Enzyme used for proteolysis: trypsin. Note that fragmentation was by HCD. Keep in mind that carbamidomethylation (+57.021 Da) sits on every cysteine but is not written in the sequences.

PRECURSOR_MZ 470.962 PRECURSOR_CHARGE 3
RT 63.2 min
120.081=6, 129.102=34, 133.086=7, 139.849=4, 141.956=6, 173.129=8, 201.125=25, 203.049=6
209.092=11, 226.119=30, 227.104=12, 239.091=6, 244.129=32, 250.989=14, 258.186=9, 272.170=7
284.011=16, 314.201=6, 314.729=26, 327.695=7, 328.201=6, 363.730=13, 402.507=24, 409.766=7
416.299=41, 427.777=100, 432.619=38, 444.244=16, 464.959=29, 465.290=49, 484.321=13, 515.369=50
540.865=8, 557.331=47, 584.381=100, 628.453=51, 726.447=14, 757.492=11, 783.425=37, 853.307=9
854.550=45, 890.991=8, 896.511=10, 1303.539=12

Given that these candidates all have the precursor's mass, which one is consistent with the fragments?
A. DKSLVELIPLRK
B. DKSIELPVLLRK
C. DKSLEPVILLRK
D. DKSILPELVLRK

Candidate D. Match counts for b and y ions: 6 for A, 9 for B, 6 for C and 17 for D.

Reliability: almost certain, 99%
Annotated peaks:
427.777	y7 2+
584.381	y10 2+
628.453	y5
515.369	y4
465.290	prec-NH3 3+
557.331	b5
854.550	y7
416.299	y3
432.619	y11 3+
783.425	b7
129.102	y1-H2O
244.129	b2
226.119	b2-H2O
464.959	prec-H2O 3+
314.729	y5 2+
201.125	int(SI)
444.244	b4
484.321	y8 2+
227.104	b2-NH3
757.492	y6
896.511	b8
258.186	y4 2+
173.129	int(SI-CO)
540.865	y9 2+
327.695	b6 2+